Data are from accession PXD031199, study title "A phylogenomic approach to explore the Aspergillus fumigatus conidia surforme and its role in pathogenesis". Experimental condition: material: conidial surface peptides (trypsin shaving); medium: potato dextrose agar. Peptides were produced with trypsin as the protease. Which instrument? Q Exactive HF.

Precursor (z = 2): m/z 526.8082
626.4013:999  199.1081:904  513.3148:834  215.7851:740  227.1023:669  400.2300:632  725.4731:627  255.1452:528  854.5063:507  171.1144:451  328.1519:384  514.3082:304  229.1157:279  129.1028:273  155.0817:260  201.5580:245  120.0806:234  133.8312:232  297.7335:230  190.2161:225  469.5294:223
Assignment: TPEVLLGAPR
Conf.: confident
Mods: none | Elemental formula: C47H81N13O14 | Calculated monoisotopic mass: 1051.6026 Da | Precursor error: -0.7 ppm | Intensity explained: 67% | Cleavages seen: 5 of 9 | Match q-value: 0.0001 | Neutral mass: 1051.602 Da | Cleavage: one end was not made by the enzyme
Peak identities:
171.1144: a2
199.1081: b2
227.1023: int. PE
255.1452: y2-NH3
328.1519: b3
400.2300: y4
513.3148: y5
626.4013: y6
725.4731: y7
854.5063: y8